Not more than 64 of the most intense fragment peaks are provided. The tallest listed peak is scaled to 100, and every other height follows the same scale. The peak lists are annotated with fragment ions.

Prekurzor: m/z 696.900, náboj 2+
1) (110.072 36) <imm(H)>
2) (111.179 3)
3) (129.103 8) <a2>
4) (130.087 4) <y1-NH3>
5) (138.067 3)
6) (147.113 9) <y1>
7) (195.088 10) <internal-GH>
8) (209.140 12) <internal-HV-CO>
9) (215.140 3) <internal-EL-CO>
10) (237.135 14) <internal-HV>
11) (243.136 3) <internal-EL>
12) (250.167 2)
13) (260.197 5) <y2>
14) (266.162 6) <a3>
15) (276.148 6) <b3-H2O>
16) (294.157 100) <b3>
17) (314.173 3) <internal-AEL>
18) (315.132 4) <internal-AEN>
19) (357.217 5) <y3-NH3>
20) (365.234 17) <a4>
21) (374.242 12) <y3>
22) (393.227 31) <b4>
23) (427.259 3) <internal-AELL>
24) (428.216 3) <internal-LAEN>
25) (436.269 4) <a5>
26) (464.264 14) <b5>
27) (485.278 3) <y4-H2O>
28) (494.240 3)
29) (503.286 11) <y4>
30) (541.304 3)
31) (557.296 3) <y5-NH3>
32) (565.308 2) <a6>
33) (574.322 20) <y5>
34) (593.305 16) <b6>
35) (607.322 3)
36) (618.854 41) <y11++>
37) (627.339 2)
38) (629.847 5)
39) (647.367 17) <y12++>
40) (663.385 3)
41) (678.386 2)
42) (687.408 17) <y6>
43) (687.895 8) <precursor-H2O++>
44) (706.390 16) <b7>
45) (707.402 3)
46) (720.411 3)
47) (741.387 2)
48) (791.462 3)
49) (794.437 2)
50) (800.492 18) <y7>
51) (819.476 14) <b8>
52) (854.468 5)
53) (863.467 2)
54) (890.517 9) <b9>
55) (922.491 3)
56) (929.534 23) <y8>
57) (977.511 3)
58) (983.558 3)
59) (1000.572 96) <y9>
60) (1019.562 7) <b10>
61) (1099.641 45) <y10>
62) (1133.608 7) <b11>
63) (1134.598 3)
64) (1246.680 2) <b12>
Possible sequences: {"VGHVAELLAENLK": 0.99}
PTMs: none
Calculated mass: 1391.7773 Da
Matched intensity: 92%
Bonds covered: 12 of 12
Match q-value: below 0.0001
Source protein: Iron-sulfur cluster-binding protein (DVU_3033, Q726S3)
Protein positions: 705-717
Protein's organism: Nitratidesulfovibrio vulgaris
Precursor neutral mass: 1391.785 Da
Order not fixed by the main ion series: none

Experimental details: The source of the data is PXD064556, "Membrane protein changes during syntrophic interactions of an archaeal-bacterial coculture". The study's record names Nitratidesulfovibrio vulgaris str. Hildenborough and Methanococcus maripaludis S2. Sample conditions: material: whole cells; medium: CCMA medium, anaerobic, 37 °C; time: stationary phase. The protease here was trypsin. MS instrument: Orbitrap Exploris 480 | fragmentation: HCD.